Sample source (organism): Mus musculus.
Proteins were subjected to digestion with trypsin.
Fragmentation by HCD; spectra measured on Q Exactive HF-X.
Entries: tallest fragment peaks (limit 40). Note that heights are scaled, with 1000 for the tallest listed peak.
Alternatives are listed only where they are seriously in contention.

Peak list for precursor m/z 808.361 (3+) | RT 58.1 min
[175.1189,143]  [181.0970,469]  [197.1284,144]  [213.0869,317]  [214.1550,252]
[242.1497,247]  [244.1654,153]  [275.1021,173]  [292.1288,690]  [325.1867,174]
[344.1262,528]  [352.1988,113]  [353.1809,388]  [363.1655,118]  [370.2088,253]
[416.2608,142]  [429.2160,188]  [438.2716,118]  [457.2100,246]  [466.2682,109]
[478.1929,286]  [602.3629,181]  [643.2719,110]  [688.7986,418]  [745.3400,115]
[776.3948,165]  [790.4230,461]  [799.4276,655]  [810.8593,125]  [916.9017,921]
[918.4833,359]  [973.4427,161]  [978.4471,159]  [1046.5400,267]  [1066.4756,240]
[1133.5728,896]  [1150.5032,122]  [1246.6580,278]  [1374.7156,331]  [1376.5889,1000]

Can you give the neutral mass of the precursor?
The calculation (m/z − 1.00728) × 3 returns 2422.061 Da.

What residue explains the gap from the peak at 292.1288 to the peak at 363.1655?
Gap 71.0367: alanine (A), residue mass 71.0371.

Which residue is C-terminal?
K = lysine.

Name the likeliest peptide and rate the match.
YQADIPDMLPEGDSDEREQSK, 0.99

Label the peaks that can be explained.
- 776.3948: y(6)
- 978.4471: y(8)
- 1150.5032: y(10)
- 1376.5889: y(12)
- 688.7986: y(12)^2+
- 745.3400: y(13)^2+
- 810.8593: y(14)^2+
- 916.9017: y(16)^2+
- 973.4427: y(17)^2+
- 1066.4756: y(19)^2+
- 292.1288: b(2)
- 363.1655: b(3)
- 478.1929: b(4)
- 275.1021: b(2)-NH3
- 344.1262: internal PDM
- 457.2100: internal IPDM